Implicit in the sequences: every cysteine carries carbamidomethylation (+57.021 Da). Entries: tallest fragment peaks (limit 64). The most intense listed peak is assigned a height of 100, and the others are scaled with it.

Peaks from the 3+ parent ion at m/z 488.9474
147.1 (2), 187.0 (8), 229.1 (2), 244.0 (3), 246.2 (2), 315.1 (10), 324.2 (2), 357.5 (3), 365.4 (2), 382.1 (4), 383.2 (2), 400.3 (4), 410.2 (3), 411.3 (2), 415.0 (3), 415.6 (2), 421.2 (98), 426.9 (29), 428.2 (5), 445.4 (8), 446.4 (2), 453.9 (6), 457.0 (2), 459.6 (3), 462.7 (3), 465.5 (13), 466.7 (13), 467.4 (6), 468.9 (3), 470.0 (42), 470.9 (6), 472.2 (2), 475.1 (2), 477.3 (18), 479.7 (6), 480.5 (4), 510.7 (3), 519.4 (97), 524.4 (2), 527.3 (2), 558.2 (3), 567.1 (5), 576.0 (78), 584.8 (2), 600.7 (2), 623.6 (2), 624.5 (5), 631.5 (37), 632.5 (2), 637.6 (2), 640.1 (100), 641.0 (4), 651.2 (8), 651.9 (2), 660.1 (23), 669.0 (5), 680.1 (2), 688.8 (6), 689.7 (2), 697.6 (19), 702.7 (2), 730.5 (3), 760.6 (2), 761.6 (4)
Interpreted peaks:
y1 +K 147.1
y8++ 470.0
y9++ +V 519.4
y10++ +L 576.0
y11++ +Q 640.1
y12++ +D 697.6
y12+++ 465.5
b2 +AD 187.0
b3 +Q 315.1
b4 +L 428.2
b5 +V 527.3
b11++ 624.5
b12++ +A 660.1
b4-H2O 410.2
Proposed peptide: ADQLVSHLRNIAK
Confidence: 99%
Chemical formula: C63H109N21O19
Calculated monoisotopic mass: 1463.8209 Da
Error: -0.3 ppm
Explained intensity: 55%
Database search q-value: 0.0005
Species: Bacillus subtilis

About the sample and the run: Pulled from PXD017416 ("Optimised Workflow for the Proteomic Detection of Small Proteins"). Species: Bacillus subtilis subsp. subtilis str. 168. The sample: strain: 168 trp+; material: cells; extract: Lys-C digest; method: LTQ Orbitrap Elite, CID. Ion dissociation was performed by CID. Expect fragment mass errors of up to 0.5 m/z.